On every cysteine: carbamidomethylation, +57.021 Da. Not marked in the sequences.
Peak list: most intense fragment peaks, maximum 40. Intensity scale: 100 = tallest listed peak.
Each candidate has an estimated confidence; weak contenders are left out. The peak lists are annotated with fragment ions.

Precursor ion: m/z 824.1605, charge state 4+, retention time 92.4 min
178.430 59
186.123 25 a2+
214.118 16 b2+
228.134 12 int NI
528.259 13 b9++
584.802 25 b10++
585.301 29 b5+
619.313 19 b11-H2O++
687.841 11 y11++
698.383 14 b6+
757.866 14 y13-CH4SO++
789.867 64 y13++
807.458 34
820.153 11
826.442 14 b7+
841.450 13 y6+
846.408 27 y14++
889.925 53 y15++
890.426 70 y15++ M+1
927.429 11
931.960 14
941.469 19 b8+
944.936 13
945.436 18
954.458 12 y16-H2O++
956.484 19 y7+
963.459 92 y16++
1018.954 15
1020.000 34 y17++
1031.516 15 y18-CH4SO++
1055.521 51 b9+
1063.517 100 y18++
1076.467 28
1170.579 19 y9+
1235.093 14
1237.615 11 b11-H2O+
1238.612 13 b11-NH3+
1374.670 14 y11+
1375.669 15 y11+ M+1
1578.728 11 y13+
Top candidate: NVKENIQDNISLFSLGM[Oxidation]GFDVDYDFLKR (confidence 99%)
Modified residues: oxidation on M17; Molecular formula: C147H225N37O47S; Bond coverage: 16 of 27; From protein: Inter-alpha-trypsin inhibitor heavy chain H2 (ITIH2, P19823); Protein's organism: Homo sapiens; Observed mass: 3292.613 Da

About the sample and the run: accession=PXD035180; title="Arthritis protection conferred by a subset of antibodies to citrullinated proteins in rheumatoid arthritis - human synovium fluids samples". The sample under study is from Homo sapiens. Immunoprecipitated proteins in 2 M urea, reduced with DTT, alkylated with iodoacetamide, digested with LysC then trypsin, C18 desalted. Label-free nanoLC 80 min gradient on Orbitrap Fusion Lumos. Conditions of this sample: material: synovial fluid, immunoprecipitated; clinical group: rheumatoid arthritis. Proteins were proteolysed with trypsin. Instrument used: Orbitrap Fusion Lumos. Fragmentation used: HCD.